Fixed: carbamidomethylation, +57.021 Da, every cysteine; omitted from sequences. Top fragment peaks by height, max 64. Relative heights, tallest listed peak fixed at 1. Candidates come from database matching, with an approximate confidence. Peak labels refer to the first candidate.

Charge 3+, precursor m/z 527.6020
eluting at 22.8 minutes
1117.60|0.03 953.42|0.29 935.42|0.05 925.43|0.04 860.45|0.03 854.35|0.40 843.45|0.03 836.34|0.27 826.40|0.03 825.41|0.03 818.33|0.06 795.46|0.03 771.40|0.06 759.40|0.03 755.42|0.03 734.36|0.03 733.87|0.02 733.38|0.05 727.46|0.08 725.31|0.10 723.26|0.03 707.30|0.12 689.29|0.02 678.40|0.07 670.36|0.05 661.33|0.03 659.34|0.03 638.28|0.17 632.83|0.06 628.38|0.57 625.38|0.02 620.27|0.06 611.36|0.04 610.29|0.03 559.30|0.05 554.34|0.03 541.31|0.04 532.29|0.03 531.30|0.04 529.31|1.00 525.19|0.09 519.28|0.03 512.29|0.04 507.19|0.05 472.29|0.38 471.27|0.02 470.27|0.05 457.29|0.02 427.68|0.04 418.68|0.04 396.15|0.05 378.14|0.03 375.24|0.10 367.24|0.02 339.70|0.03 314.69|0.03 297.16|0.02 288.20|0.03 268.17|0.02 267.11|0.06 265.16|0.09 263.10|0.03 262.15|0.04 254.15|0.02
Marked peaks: y5 (529.31); y6 (628.38); b7 (854.35); y4 (472.29); b8 (953.42); b7-H2O (836.34); b5 (638.28); b6-H2O (707.30); b6 (725.31); y3 (375.24); b4 (525.19); y5(2+) (265.16); b2 (267.11); b5-H2O (620.27); b3 (396.15); b8-H2O (935.42); b4-H2O (507.19); y2 (262.15); b7-H2O(2+) (418.68); y5-NH3 (512.29); b7(2+) (427.68); b4(2+) (263.10); y6(2+) (314.69); b3-H2O (378.14); int. GPL (268.17); int. VGP (254.15); int. VGPL (367.24)
Interpretation: EHEELSEVVGPLSR
Confidence: almost certain
Chemical formula: C67H109N19O25
Theoretical neutral mass: 1579.7842 Da
Explained intensity: 75%
Cleavages seen: 11 of 13
Protein: Non-ribosomal peptide synthase (MXAN_4598, Q1D3K7)
Taxon: Myxococcus xanthus
Measured neutral mass: 1579.784 Da
Order not shown by the fragments: E1-H2, S13-R14

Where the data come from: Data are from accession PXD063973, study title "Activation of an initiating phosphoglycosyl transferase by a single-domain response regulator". Species: Myxococcus xanthus DK 1622. Conditions of this sample: strain: DK1622 background; material: cells. The sample was digested using trypsin. MS instrument: Orbitrap Exploris 480 | fragmentation: HCD.